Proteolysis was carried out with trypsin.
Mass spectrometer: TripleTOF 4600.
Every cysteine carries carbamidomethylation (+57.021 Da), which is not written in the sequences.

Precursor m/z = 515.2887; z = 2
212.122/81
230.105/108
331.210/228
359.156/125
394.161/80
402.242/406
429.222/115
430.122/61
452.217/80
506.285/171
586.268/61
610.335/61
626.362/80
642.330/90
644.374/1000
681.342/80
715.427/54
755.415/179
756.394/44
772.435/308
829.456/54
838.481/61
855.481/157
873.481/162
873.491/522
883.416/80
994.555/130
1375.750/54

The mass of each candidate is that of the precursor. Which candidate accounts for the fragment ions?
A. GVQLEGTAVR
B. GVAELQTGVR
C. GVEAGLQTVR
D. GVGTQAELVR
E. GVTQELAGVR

GVTQELAGVR, candidate E. In terms of matched b and y ions, the counts are 2 for A, 3 for B, 2 for C, 2 for D and 6 for E.

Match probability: 99%
Annotation: 331.210 -> y3; 359.156 -> int TQE; 402.242 -> y4; 506.285 -> precursor-H2O++; 626.362 -> y6-H2O; 644.374 -> y6; 755.415 -> y7-NH3; 756.394 -> b8; 772.435 -> y7; 873.481 -> y8